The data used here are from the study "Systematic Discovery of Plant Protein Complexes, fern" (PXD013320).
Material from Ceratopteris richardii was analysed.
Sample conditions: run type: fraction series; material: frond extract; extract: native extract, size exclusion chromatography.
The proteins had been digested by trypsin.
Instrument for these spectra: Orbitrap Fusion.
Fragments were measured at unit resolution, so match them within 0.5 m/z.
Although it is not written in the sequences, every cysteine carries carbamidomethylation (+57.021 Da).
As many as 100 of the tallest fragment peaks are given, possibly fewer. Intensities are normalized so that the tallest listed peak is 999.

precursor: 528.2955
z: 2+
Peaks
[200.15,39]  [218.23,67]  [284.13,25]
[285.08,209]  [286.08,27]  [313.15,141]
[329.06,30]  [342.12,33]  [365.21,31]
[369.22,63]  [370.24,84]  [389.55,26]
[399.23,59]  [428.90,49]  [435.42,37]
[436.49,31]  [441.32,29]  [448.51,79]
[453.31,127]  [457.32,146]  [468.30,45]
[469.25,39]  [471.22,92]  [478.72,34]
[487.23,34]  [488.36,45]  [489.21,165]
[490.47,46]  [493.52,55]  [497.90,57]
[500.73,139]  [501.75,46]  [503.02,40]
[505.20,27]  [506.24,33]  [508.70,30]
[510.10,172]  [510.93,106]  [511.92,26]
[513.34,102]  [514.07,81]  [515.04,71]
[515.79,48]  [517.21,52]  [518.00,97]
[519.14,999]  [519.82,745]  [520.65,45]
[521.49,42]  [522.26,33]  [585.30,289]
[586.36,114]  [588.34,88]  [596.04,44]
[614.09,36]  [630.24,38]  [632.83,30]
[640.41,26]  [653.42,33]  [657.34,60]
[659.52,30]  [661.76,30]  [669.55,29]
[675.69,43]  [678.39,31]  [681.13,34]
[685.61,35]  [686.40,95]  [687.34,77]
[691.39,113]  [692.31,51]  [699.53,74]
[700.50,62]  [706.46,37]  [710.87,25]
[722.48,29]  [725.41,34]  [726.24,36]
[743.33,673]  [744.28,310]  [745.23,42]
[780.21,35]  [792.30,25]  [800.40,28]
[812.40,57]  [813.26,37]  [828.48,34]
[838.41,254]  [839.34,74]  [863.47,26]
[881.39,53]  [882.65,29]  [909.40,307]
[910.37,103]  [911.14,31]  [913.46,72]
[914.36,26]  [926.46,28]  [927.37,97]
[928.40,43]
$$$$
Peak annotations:
ion	m/z
y5	585.30
y6 +T	686.40
y7 +G	743.33
y9 +GI	913.46
y9^2	457.32
b3 +AAG	200.15
b4 +I	313.15
b5 +G	370.24
b6 +T	471.22
b10	881.39
y7-H2O	725.41
y8-H2O	838.41
b6-H2O	453.31
b10-H2O	863.47
a4	285.08
parent-H2O^2	519.14
y5 iso1	586.36
y7 iso1	744.28
y9 iso1	914.36
Best candidate: AAGIGTPEAIR (confidence 99%)
PTMs: none; Calculated monoisotopic mass: 1054.5771 Da; Share of listed intensity explained: 43%; Source protein: Aldehyde dehydrogenase domain-containing protein (KP509_16G073500, A0A8T2T3J9); Position in protein: 509-519; Precursor neutral mass: 1054.576 Da